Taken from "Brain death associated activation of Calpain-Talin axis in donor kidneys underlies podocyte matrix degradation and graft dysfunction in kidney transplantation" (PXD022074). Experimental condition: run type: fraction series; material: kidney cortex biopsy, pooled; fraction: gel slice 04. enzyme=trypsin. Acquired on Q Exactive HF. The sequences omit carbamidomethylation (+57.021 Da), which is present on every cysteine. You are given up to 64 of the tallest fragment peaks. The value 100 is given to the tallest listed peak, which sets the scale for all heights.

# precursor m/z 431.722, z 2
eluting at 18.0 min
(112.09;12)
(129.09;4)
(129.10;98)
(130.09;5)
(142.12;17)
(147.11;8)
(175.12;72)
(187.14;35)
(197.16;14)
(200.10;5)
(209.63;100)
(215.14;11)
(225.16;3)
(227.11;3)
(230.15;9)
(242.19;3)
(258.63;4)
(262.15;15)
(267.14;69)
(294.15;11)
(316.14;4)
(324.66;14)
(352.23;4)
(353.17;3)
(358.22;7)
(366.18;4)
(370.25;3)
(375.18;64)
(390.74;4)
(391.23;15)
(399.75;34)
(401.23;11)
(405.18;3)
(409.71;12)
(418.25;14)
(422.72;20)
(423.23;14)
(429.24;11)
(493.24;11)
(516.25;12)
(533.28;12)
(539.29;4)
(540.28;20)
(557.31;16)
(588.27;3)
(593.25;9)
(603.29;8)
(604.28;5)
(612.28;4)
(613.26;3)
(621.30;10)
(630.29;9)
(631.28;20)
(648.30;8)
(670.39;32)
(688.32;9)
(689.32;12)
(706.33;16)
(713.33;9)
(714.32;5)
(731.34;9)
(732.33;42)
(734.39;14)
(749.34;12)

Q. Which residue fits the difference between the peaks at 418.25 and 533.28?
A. That is a gap of 115.03, so it matches aspartate (D) (residue mass 115.03).

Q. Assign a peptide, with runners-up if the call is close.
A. {"ITDDSRR": "secure, 98%"}

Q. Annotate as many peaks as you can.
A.
112.09,immonium R-NH3
175.12,y1
187.14,a2
215.14,b2
258.63,y4-NH3^2
267.14,y4^2
316.14,y5-NH3^2
324.66,y5^2
366.18,y6-H2O^2
375.18,y6^2
401.23,y3-NH3
418.25,y3
422.72,precursor-H2O^2
516.25,y4-NH3
533.28,y4
630.29,y5-H2O
631.28,y5-NH3
648.30,y5
688.32,b6
731.34,y6-H2O
732.33,y6-NH3
749.34,y6
Looks chimeric with: KLQAQM[+15.9949]K/2 at m/z 431.74, with y1 147.11, b2 242.19, y2 294.15, b3 370.25, y4 493.24, y5 621.30, y6 734.39